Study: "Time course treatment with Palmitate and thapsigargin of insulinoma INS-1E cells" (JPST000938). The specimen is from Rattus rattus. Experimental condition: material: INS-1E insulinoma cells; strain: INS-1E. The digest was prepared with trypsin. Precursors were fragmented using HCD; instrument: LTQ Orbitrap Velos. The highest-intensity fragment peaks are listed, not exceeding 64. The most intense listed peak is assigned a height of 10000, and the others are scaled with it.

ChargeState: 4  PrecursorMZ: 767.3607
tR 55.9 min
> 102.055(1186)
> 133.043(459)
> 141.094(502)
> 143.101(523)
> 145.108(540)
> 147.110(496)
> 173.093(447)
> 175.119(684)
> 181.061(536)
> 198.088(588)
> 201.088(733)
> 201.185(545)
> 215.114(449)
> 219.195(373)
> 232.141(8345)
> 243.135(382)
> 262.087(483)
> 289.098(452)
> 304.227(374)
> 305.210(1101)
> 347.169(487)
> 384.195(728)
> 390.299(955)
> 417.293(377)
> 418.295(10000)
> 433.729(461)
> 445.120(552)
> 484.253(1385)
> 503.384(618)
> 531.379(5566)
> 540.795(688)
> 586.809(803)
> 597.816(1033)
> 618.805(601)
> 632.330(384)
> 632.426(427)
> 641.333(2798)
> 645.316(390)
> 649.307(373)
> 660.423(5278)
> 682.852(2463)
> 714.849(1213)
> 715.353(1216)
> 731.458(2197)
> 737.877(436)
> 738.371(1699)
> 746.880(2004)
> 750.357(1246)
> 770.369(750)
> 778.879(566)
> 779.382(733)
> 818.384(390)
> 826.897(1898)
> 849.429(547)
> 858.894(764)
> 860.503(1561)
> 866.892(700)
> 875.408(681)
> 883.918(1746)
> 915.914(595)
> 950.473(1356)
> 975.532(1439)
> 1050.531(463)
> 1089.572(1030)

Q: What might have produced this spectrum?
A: [iTRAQ8plex]-LIEAEDNM[Oxidation]NC[Carbamidomethyl]QM[Oxidation]SNITVTYRDGR, probability 0.99

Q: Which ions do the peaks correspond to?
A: imm. E 102.055, imm. C(cam) 133.043, EA-CO internal 173.093, y1 175.119, EA internal 201.088, y2-NH3 215.114, y2 232.141, y4-H2O^2+ 243.135, NM[Oxidation] internal 262.087, C[Carbamidomethyl]Q internal 289.098, tag ion 305.210, y3 347.169, y6^2+ 384.195, a1 390.299, b1 418.295, y7^2+ 433.729, y8^2+ 484.253, a2 503.384, b2 531.379, y9^2+ 540.795, y10^2+ 597.816, y11-H2O^2+ 632.330, a3 632.426, y11^2+ 641.333, y5-NH3 649.307, b3 660.423, y12-CH4SO^2+ 682.852, y12^2+ 714.849, y12^2+ isotope 715.353, b4 731.458, y13-CH4SO^2+ 746.880, y6-NH3 750.357, y13-NH3^2+ 770.369, y13^2+ 778.879, y13^2+ isotope 779.382, y14-CH4SO^2+ 826.897, y7-NH3 849.429, y14^2+ 858.894, b5 860.503, y15-CH4SO^2+ 883.918, y15^2+ 915.914, y8-NH3 950.473, b6 975.532, b7 1089.572

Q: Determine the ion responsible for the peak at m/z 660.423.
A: Peak at m/z 660.423, assigned b3: the first 3 residues (LIE), charge 1+.

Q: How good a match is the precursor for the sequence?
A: Error -0.7 ppm vs. calculated m/z 767.3613.

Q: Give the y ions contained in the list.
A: y1, y2, y3, y6, y7, y8, y9, y10, y11, y12, y13, y14 and y15.

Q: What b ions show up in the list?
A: b1, b2, b3, b4, b5, b6 and b7.